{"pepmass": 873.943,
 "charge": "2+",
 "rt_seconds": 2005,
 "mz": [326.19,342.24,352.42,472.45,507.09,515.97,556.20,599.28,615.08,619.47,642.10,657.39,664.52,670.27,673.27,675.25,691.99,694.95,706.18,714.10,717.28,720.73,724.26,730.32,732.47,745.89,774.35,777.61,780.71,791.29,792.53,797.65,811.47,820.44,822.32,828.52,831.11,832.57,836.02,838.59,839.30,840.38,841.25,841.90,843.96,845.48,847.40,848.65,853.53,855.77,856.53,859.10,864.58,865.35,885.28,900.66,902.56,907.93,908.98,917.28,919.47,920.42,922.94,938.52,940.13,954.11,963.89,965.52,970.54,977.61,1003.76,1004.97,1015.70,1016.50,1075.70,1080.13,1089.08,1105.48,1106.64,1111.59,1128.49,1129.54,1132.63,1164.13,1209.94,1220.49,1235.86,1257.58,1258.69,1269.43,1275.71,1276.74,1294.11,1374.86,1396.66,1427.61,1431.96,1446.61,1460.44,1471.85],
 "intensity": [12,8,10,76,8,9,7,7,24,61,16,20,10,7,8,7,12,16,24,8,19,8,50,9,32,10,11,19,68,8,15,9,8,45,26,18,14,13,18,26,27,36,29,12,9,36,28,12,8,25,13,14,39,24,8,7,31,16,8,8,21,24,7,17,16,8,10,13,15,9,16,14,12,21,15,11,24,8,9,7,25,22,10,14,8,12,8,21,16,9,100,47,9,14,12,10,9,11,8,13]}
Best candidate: NEEELETGILFPVEK (confidence 99%)
PTMs: none
Molecular formula: C78H123N17O28
Backbone bonds with an ion: 9 of 14
Taxon: Eubacterium limosum
Identified fragments:
m/z 472.45: y(4)
m/z 619.47: y(5)
m/z 732.47: y(6)
m/z 845.48: y(7)
m/z 902.56: y(8)
m/z 1003.76: y(9)
m/z 1132.63: y(10)
m/z 1374.86: y(12)
m/z 1015.70: b(9)
m/z 1128.49: b(10)
m/z 1275.71: b(11)
m/z 1471.85: b(13)
m/z 885.28: b(8)-NH3
m/z 1111.59: b(10)-NH3
m/z 1257.58: b(11)-H2O
m/z 828.52: y(7)-NH3 or b(7)-NH3
m/z 864.58: precursor-H2O^2
m/z 1129.54: b(10) M+1
m/z 1276.74: b(11) M+1

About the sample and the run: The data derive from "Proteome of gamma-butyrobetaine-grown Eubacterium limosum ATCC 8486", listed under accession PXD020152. Organism: Eubacterium limosum. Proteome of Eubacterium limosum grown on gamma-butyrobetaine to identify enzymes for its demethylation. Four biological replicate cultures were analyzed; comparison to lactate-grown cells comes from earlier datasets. Sample details: strain: ATCC 8486; genome: CP019962.1; material: cells; treatment: gamma-butyrobetaine as growth substrate; dose: 50 mM; medium: defined anaerobic low salt medium. The protein sample was treated with trypsin for digestion. Source instrument: Orbitrap Fusion. Low-resolution MS/MS; allow 0.5 m/z on fragment masses.